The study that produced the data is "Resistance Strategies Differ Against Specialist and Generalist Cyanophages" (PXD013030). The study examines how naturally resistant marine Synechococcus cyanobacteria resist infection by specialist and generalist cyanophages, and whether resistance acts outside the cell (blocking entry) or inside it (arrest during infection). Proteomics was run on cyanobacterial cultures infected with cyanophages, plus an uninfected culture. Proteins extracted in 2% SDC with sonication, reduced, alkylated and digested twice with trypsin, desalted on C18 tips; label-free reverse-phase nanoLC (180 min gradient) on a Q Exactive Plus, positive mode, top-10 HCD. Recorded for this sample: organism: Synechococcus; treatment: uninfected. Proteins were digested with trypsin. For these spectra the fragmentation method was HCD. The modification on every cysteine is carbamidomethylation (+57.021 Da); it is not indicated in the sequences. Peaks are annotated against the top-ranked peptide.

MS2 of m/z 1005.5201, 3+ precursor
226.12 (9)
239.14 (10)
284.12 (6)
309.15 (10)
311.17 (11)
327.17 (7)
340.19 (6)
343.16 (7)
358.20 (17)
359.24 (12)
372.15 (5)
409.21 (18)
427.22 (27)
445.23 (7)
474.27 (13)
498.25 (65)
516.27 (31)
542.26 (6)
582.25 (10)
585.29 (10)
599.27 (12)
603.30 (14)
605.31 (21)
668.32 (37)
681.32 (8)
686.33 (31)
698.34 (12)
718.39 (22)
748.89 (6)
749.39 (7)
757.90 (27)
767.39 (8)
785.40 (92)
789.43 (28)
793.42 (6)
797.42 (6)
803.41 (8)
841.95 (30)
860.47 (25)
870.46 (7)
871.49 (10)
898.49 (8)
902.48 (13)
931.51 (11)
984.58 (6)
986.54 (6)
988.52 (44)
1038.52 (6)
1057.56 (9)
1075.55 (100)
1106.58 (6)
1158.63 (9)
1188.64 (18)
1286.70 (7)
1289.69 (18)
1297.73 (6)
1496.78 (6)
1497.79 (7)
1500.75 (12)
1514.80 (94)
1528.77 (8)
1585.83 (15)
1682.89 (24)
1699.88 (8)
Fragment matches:
- y(3) +ALR, 359.24
- y(4) +D, 474.27
- y(5) +M, 605.31
- y(6) +L, 718.39
- y(7) +A, 789.43
- y(8) +A, 860.47
- y(9) +A, 931.51
- y(10) +G, 988.52
- y(11) +S, 1075.55
- y(12) +I, 1188.64
- y(13) +T, 1289.69
- y(15) +PQ, 1514.80
- y(15) 2+, 757.90
- y(16) +A, 1585.83
- y(16) 2+, 793.42
- y(17) +N, 1699.88
- y(23) 2+, 1106.58
- b(3) +[Acetyl]-TLT, 358.20
- b(4) +S, 445.23
- b(5) +A, 516.27
- b(6) +S, 603.30
- b(8) +TV, 803.41
- b(9) +V, 902.48
- b(16), 1500.75
- y(15)-H2O, 1496.78
- y(15)-H2O 2+, 748.89
- y(15)-NH3 2+, 749.39
- b(2)-H2O, 239.14
- b(3)-H2O, 340.19
- b(4)-H2O, 427.22
- b(5)-H2O, 498.25
- b(6)-H2O, 585.29
- b(7)-H2O, 686.33
- b(8)-H2O, 785.40
- internal PQ, 226.12
- internal PQT-H2O, 309.15
- internal PQT, 327.17
- internal GGLD, 343.16
- internal DANA, 372.15
- y(15)-H2O isotope, 1497.79
Likeliest peptide: [Acetyl]-TLTSASTVVGGLDANAPQTISGAAALMDALR [99%]
Precursor mass error: -0.2 ppm
Matched intensity: 76%
Backbone bonds with an ion: 20 of 30
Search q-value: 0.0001
Stretches of unproven order: T1-T3, T7-V8, G10-A14, P17-Q18, A29-R31